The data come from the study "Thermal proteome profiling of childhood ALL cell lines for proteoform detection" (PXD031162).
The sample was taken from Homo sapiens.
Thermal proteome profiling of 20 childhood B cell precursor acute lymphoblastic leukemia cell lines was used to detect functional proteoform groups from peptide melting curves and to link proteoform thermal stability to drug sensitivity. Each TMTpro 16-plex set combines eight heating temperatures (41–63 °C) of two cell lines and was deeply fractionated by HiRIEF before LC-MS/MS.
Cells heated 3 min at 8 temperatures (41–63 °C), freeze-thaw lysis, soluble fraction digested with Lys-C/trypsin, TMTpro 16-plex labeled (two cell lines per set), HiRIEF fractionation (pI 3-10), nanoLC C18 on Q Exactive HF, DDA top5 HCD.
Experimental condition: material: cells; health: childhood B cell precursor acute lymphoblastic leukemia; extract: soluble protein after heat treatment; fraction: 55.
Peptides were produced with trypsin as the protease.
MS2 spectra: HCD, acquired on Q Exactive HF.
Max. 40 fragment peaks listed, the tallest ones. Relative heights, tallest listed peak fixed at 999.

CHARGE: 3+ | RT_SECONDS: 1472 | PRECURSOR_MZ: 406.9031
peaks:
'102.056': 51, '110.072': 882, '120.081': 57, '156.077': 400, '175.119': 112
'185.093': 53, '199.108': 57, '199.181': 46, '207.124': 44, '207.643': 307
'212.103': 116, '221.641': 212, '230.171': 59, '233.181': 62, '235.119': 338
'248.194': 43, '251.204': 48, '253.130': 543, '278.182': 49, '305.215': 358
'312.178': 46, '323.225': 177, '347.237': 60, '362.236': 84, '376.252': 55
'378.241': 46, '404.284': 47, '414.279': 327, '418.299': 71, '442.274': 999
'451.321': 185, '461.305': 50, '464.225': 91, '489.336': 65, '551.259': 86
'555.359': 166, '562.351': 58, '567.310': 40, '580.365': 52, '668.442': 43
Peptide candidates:
- (tmtpro)-HIISPNPH [confident, 99%]
Mods: a TMTpro tag on the N-terminus
Monoisotopic mass: 1217.6841 Da
Precursor mass error: +2.7 ppm
From protein: Proteasome adapter and scaffold protein ECM29 (ECPAS, Q5VYK3)
Taxon: Homo sapiens
Neutral mass: 1217.687 Da
Specificity: one end was not made by the enzyme
Residues the ladder does not order: P5-N6
Identified fragments: y1 = 156.077, y2 = 253.130, y4 = 464.225, y5 = 551.259, b1 = 442.274, b1^2 = 221.641, b2 = 555.359, b2^2 = 278.182, b3 = 668.442, b4^2 = 378.241, y2-18 = 235.119, a1 = 414.279, SP internal = 185.093, PN internal = 212.103, imm(H) = 110.072, whole tag = 305.215